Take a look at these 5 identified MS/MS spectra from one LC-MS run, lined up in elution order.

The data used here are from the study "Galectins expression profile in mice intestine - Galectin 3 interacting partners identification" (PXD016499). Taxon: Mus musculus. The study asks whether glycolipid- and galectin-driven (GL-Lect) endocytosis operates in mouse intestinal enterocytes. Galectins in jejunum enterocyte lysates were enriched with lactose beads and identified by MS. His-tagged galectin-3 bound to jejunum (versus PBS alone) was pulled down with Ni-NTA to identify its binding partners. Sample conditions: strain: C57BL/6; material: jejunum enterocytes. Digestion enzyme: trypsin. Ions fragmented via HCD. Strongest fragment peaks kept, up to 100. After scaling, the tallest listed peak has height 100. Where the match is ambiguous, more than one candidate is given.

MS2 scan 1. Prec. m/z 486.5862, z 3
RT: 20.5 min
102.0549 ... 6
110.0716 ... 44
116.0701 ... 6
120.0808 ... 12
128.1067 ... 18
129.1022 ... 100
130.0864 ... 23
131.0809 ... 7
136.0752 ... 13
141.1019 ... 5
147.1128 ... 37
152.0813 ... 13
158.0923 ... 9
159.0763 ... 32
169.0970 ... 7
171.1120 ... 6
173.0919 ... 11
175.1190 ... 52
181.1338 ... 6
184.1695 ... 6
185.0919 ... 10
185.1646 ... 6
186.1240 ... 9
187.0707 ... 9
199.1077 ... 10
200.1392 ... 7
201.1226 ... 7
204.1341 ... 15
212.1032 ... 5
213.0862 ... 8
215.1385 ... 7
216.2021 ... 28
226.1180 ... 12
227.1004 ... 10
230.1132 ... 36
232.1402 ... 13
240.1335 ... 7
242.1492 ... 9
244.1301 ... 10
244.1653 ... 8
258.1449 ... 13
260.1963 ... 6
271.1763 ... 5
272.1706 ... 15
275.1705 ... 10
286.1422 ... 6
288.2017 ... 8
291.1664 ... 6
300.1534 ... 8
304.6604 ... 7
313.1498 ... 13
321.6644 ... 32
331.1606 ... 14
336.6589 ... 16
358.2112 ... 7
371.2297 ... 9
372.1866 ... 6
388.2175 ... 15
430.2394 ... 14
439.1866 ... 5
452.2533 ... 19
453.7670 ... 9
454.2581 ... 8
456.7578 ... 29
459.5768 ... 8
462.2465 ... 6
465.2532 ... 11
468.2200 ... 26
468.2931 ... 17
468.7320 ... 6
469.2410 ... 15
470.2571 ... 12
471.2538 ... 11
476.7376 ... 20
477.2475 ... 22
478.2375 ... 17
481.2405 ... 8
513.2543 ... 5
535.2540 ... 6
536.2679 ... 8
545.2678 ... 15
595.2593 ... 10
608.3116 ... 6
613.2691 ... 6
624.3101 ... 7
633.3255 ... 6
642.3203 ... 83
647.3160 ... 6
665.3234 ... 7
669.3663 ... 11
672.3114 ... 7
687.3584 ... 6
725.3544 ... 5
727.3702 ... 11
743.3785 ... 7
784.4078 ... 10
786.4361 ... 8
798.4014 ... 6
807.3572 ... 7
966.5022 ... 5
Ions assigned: 147.1128 = y1, 204.1341 = y2, 291.1664 = y3, 388.2175 = y4, 535.2540 = y5, 672.3114 = y6, 336.6589 = y6++, 665.3234 = y13++, 186.1240 = b2, 687.3584 = b7, 786.4361 = b8, 462.2465 = b9++, 129.1022 = y1-H2O, 130.0864 = y1-NH3, 471.2538 = y5-CH4SO, 608.3116 = y6-CH4SO, 304.6604 = y6-CH4SO++, 966.5022 = y10-CH4SO, 633.3255 = y13-CH4SO++, 169.0970 = b2-NH3, 669.3663 = b7-H2O, 647.3160 = b13-H2O++, 465.2532 = precursor-CH4SO+++, 102.0549 = immonium E, 110.0716 = immonium H
Possible identities:
* KGEITGTVHM[+15.9949]PSGK (confidence 99%)
Theoretical neutral mass: 1456.7344 Da
Error: +1.6 ppm
Cleavages seen: 9 of 13

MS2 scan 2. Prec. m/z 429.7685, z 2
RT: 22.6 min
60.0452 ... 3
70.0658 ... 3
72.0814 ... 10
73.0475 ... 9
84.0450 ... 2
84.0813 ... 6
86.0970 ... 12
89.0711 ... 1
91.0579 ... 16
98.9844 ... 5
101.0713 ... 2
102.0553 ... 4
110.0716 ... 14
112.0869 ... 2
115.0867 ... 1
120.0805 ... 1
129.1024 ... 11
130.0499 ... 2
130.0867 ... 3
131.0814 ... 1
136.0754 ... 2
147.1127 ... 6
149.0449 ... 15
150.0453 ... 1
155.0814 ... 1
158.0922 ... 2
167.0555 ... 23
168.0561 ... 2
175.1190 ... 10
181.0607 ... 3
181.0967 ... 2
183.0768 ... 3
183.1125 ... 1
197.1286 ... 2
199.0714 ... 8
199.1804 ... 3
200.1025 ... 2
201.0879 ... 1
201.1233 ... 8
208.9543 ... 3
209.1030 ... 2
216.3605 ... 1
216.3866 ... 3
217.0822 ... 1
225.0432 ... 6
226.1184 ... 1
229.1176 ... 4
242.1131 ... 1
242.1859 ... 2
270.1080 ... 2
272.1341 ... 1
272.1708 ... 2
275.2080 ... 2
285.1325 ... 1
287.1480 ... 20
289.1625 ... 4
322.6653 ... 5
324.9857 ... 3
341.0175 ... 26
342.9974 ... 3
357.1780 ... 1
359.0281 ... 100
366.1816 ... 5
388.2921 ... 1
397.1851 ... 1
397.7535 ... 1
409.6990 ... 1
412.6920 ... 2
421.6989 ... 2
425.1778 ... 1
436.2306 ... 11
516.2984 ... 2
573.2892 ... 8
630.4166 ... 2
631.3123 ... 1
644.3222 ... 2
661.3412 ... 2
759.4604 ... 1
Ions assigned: 147.1127 = y1, 275.2080 = y2, 388.2921 = y3, 630.4166 = y5, 759.4604 = y6, 229.1176 = b2, 129.1024 = y1-H2O, 130.0867 = y1-NH3, 201.1233 = a2, 72.0814 = immonium V, 84.0450 = immonium E-H2O, 84.0813 = immonium K-NH3, 86.0970 = immonium L/I, 102.0553 = immonium E
Possible identities:
* VEEIIKK (confidence 90%)
Theoretical neutral mass: 857.5222 Da
Error: +0.3 ppm
Cleavages seen: 5 of 6

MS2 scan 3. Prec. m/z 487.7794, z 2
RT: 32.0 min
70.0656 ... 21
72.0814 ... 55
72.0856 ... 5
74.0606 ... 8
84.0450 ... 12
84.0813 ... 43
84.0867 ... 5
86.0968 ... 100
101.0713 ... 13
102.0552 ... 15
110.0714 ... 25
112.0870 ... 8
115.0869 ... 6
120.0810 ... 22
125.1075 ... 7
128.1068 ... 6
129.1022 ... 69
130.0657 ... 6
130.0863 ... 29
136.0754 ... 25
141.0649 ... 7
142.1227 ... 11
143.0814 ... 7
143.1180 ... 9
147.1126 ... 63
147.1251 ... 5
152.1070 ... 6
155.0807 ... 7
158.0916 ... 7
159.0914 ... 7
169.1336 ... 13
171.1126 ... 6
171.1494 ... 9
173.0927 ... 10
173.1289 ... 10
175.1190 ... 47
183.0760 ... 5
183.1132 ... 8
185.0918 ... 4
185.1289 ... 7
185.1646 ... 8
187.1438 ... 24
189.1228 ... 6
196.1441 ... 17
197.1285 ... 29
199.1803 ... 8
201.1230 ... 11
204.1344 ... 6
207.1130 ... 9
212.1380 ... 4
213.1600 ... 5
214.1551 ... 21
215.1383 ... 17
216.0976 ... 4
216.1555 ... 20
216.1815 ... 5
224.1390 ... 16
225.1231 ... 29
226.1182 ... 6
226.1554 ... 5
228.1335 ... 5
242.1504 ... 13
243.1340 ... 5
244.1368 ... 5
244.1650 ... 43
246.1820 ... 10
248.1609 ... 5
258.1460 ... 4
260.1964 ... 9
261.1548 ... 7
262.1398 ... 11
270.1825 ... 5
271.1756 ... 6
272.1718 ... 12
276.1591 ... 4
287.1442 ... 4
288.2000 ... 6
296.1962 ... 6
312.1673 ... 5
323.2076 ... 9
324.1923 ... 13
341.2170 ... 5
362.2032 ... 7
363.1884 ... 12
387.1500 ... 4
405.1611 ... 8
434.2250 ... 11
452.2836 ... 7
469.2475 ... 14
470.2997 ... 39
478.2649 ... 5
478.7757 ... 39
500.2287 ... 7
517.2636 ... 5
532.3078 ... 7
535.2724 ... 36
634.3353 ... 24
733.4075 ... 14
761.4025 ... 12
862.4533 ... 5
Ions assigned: 147.1126 = y1, 262.1398 = y2, 363.1884 = y3, 434.2250 = y4, 535.2724 = y5, 634.3353 = y6, 733.4075 = y7, 242.1504 = b2, 341.2170 = b3, 129.1022 = y1-H2O, 130.0863 = y1-NH3, 517.2636 = y5-H2O, 224.1390 = b2-H2O, 225.1231 = b2-NH3, 323.2076 = b3-H2O, 324.1923 = b3-NH3, 101.0713 = a1, 214.1551 = a2, 478.7757 = precursor-H2O++, 72.0814 = immonium V, 74.0606 = immonium T, 84.0450 = immonium Q-NH3, 84.0813 = immonium K-NH3, 86.0968 = immonium L/I
Possible identities:
* QLVVTATDK (confidence 99%)
Theoretical neutral mass: 973.5444 Da
Error: -0.2 ppm
Cleavages seen: 7 of 8

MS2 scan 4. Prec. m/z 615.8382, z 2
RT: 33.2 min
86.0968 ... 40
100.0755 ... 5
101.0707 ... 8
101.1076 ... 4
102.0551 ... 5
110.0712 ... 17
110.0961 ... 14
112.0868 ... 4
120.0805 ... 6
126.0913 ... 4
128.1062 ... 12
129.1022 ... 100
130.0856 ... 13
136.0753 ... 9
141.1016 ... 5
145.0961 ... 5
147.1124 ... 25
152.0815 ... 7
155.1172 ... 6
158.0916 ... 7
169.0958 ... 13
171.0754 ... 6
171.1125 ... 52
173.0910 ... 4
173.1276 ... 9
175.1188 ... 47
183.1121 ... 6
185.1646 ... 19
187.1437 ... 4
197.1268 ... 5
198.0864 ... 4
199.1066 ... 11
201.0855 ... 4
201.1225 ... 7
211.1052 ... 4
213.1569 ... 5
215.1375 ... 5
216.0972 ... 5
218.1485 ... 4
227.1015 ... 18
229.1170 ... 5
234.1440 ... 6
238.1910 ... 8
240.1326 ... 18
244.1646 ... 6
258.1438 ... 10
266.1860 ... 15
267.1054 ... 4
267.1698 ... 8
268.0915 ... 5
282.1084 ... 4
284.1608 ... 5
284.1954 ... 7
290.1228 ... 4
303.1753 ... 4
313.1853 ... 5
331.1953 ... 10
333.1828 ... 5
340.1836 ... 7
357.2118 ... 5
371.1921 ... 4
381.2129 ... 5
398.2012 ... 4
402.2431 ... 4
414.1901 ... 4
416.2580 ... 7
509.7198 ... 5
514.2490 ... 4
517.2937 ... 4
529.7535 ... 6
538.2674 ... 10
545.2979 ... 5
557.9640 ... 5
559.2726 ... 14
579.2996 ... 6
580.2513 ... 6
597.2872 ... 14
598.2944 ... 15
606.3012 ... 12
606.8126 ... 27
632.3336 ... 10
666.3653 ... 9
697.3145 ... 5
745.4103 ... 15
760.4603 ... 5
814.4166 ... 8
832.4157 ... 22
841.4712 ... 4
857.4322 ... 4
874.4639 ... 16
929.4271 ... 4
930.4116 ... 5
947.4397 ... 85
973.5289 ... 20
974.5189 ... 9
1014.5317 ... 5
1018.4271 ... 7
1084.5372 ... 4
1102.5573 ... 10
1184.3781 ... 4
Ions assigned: 175.1188 = y1, 402.2431 = y3, 632.3336 = y5, 745.4103 = y6, 874.4639 = y7, 973.5289 = y8, 1102.5573 = y9, 258.1438 = b2, 357.2118 = b3, 158.0916 = y1-NH3, 857.4322 = y7-NH3, 240.1326 = b2-H2O, 340.1836 = b3-NH3, 101.1076 = a1, 86.0968 = immonium L/I, 102.0551 = immonium E, 112.0868 = immonium R-NH3
Possible identities:
* KEVELTEINR (confidence 99%)
Theoretical neutral mass: 1229.6616 Da
Error: +0.2 ppm
Cleavages seen: 7 of 9

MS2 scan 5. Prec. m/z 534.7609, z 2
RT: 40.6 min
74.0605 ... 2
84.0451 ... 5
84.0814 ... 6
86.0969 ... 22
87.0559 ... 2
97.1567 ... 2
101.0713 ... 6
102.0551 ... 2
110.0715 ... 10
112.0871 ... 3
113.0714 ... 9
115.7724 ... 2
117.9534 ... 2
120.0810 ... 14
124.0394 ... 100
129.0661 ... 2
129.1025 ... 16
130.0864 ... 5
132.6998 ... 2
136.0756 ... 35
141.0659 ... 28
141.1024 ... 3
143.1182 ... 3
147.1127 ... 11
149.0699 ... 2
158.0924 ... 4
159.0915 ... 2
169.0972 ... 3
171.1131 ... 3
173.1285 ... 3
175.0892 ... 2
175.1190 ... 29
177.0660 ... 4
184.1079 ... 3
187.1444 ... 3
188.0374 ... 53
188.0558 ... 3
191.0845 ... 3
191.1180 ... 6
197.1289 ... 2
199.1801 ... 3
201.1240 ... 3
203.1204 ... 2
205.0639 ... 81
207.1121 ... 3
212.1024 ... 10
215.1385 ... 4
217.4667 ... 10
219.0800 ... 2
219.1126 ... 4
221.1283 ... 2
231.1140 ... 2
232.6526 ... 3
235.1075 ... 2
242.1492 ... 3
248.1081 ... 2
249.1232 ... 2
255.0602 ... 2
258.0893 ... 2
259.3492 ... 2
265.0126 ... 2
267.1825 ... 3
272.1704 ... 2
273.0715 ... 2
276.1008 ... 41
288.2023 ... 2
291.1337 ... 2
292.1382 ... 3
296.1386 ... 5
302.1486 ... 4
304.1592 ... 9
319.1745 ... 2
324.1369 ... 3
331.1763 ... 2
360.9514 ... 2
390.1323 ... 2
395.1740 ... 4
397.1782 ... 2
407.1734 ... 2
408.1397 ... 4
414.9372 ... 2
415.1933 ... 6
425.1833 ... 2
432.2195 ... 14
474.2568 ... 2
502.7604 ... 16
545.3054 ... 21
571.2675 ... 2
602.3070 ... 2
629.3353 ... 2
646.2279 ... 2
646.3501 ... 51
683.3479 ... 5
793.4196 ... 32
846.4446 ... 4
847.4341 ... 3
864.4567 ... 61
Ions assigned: 175.1190 = y1, 304.1592 = y2, 432.2195 = y3, 545.3054 = y4, 646.3501 = y5, 793.4196 = y6, 864.4567 = y7, 205.0639 = b2, 276.1008 = b3, 158.0924 = y1-NH3, 415.1933 = y3-NH3, 846.4446 = y7-H2O, 847.4341 = y7-NH3, 141.0659 = b2-CH4SO, 212.1024 = b3-CH4SO, 258.0893 = b3-H2O, 248.1081 = a3, 502.7604 = precursor-CH4SO++, 187.1444 = int. TL-CO, 191.0845 = int. M[+15.9949]A-CO, 191.1180 = int. AF-CO, 197.1289 = int. TL-H2O, 215.1385 = int. TL, 219.0800 = int. M[+15.9949]A, 219.1126 = int. AF, 221.1283 = int. FT-CO, 231.1140 = int. FT-H2O, 242.1492 = int. LQ, 249.1232 = int. FT, 74.0605 = immonium T, 84.0451 = immonium E-H2O, 86.0969 = immonium L/I, 101.0713 = immonium Q, 102.0551 = immonium E, 112.0871 = immonium R-NH3, 120.0810 = immonium F
Possible identities:
* GM[+15.9949]AFTLQER (confidence 99%)
Theoretical neutral mass: 1067.5070 Da
Error: +0.2 ppm
Cleavages seen: 7 of 8